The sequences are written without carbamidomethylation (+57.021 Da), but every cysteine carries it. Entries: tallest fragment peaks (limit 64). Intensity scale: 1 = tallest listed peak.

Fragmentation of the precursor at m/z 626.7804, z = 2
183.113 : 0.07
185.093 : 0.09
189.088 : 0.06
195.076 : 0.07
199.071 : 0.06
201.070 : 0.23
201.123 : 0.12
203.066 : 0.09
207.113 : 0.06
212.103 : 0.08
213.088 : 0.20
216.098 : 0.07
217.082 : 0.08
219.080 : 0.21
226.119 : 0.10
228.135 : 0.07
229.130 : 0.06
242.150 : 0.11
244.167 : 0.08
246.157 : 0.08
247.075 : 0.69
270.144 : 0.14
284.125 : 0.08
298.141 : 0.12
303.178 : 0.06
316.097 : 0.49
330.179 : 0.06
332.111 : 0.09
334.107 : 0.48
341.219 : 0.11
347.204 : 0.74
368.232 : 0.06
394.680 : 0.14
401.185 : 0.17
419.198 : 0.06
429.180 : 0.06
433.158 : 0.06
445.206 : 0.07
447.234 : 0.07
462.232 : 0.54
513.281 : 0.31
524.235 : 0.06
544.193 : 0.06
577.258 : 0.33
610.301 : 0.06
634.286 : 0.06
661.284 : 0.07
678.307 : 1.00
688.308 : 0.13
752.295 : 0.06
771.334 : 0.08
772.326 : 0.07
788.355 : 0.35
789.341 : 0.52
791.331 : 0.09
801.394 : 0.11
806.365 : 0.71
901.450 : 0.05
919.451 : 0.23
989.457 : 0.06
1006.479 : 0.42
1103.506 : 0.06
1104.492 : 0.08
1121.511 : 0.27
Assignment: MN(+0.98)SLQTN(+0.98)DTAR
Estimated confidence: 0.99
Next best: none found
Modified residues: deamidation on N2 and deamidation on N7
Formula: C48H81N15O22S
Monoisotopic mass: 1251.5401 Da
Precursor error: +4.9 ppm
Explained intensity: 74%
Backbone bonds with an ion: 9 of 10
Annotated peaks:
183.113 : 0.07 SL-H2O internal
185.093 : 0.09 ?
189.088 : 0.06 TN(+0.98)-CO internal
195.076 : 0.07 ?
199.071 : 0.06 TN(+0.98)-H2O internal
201.070 : 0.23 ?
201.123 : 0.12 SL internal
203.066 : 0.09 N(+0.98)S internal
207.113 : 0.06 ?
212.103 : 0.08 ?
213.088 : 0.20 ?
216.098 : 0.07 ?
217.082 : 0.08 TN(+0.98) internal
219.080 : 0.21 a2
226.119 : 0.10 ?
228.135 : 0.07 ?
229.130 : 0.06 y2-NH3
242.150 : 0.11 LQ internal
244.167 : 0.08 ?
246.157 : 0.08 y2
247.075 : 0.69 b2
270.144 : 0.14 ?
284.125 : 0.08 ?
298.141 : 0.12 ?
303.178 : 0.06 ?
316.097 : 0.49 b3-H2O
330.179 : 0.06 y3-NH3
332.111 : 0.09 TN(+0.98)D internal
334.107 : 0.48 b3
341.219 : 0.11 ?
347.204 : 0.74 y3
368.232 : 0.06 ?
394.680 : 0.14 y7-H2O²⁺
401.185 : 0.17 ?
419.198 : 0.06 ?
429.180 : 0.06 b4-H2O
433.158 : 0.06 TN(+0.98)DT internal
445.206 : 0.07 y4-NH3
447.234 : 0.07 ?
462.232 : 0.54 y4
513.281 : 0.31 ?
524.235 : 0.06 ?
544.193 : 0.06 ?
577.258 : 0.33 y5
610.301 : 0.06 ?
634.286 : 0.06 ?
661.284 : 0.07 y6-NH3
678.307 : 1.00 y6
688.308 : 0.13 ?
752.295 : 0.06 ?
771.334 : 0.08 ?
772.326 : 0.07 ?
788.355 : 0.35 y7-H2O
789.341 : 0.52 y7-NH3
791.331 : 0.09 b7
801.394 : 0.11 ?
806.365 : 0.71 y7
901.450 : 0.05 ?
919.451 : 0.23 y8
989.457 : 0.06 y9-NH3
1006.479 : 0.42 y9
1103.506 : 0.06 y10-H2O
1104.492 : 0.08 y10-NH3
1121.511 : 0.27 y10

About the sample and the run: Protein cleavage by trypsin. Peptides were fragmented with HCD and the spectra were recorded on Q Exactive.